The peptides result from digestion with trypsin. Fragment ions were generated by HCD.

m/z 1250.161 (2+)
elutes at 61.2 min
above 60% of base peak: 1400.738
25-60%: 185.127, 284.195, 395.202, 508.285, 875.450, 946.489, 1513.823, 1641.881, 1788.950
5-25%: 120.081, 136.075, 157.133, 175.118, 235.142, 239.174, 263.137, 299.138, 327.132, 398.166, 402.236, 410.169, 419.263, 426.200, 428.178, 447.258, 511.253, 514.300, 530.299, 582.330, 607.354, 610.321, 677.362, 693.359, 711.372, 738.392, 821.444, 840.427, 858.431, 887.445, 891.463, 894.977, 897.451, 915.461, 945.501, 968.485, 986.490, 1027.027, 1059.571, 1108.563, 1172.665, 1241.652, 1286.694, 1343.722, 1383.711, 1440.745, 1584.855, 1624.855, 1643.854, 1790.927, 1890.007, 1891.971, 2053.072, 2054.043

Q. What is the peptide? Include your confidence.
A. ALVYYTFGALGGNLIAHMVLGYR - 99%

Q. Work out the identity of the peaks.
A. [(1400.738, "y13"), (1641.881, "y16"), (946.489, "y8"), (284.195, "b3"), (1513.823, "y14"), (875.450, "y7"), (185.127, "b2"), (1788.950, "y17"), (395.202, "y3"), (508.285, "y4"), (738.392, "y6"), (1343.722, "y12"), (1059.571, "y9"), (1584.855, "y15"), (1890.007, "y18"), (447.258, "b4"), (607.354, "y5"), (136.075, "imm Y"), (1108.563, "y20^2"), (1241.652, "precursor-NH3^2"), (175.118, "y1"), (1172.665, "y10"), (945.501, "y18^2"), (693.359, "b6-H2O"), (986.490, "b9"), (1027.027, "y19^2"), (419.263, "a4"), (968.485, "b9-H2O"), (157.133, "a2"), (1286.694, "y11"), (410.169, "YYT-H2O internal"), (894.977, "y17^2"), (915.461, "b8"), (2053.072, "y19"), (711.372, "b6"), (821.444, "y16^2"), (610.321, "b5"), (299.138, "YY-CO internal"), (263.137, "VY internal"), (428.178, "YYT internal"), (897.451, "b8-H2O"), (582.330, "a5"), (1624.855, "b16"), (858.431, "b7"), (327.132, "YY internal"), (1383.711, "y13-NH3"), (120.081, "imm F"), (235.142, "VY-CO internal"), (1440.745, "b14"), (840.427, "b7-H2O"), (426.200, "VYY internal")]

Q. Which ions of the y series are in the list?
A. y1, y3, y4, y5, y6, y7, y8, y9, y10, y11, y12, y13, y14, y15, y16, y17, y18, y19 and y20.

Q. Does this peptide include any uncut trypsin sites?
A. No missed sites.

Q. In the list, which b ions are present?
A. b2, b3, b4, b5, b6, b7, b8, b9, b14 and b16.